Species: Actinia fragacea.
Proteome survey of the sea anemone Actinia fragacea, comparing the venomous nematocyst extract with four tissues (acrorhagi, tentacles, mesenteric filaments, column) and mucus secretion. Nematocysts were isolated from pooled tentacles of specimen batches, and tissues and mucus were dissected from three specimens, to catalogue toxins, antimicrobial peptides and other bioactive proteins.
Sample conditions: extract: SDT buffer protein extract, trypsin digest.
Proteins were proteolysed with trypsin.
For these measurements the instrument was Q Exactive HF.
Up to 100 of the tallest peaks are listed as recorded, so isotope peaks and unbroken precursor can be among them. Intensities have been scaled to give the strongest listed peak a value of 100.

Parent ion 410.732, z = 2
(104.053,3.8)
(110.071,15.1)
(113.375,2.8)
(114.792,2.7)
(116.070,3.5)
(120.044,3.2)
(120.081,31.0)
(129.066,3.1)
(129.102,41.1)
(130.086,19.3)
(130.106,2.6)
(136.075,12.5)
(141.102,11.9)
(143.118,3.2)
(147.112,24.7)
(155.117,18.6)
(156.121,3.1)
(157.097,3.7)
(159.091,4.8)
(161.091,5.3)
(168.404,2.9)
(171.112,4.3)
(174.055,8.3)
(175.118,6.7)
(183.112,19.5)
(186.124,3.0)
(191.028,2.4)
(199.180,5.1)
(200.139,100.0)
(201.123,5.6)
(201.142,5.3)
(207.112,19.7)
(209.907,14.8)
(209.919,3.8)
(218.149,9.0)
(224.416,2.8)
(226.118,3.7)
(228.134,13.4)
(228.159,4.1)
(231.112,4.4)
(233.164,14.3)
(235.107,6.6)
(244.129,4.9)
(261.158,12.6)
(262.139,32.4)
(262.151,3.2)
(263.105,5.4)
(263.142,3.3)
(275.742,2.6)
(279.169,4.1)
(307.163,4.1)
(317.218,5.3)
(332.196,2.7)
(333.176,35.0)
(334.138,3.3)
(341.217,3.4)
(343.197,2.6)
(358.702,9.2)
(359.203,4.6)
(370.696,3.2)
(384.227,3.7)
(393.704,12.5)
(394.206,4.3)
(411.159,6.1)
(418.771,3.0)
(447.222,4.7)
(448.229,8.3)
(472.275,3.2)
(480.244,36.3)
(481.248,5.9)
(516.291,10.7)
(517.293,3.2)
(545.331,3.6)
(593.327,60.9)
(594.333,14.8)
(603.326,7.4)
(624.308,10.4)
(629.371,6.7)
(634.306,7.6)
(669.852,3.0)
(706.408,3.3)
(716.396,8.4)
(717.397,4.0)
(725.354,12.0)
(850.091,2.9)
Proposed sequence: NILFADK [0.98]
Modified residues: none
Formula: C38H61N9O11
Intensity explained: 55%
Backbone bonds with an ion: 6 of 6
Observed mass: 819.449 Da
Order not fixed by the main ion series: none
Interpreted peaks:
Imm-F	120.081
y(1)-H2O	129.102
y(1)-NH3	130.086
y(1)-H2O+i	130.106
y(1)	147.112
a(2)	200.139
a(2)+i	201.142
b(2)	228.134
internal LF-CO	233.164
y(2)-H2O	244.129
internal LF	261.158
y(2)	262.139
y(2)+i	263.142
internal LFA	332.196
y(3)	333.176
internal FAD	334.138
b(3)	341.217
internal LFAD	447.222
y(4)	480.244
y(4)+i	481.248
y(5)	593.327
y(5)+i	594.333
y(6)	706.408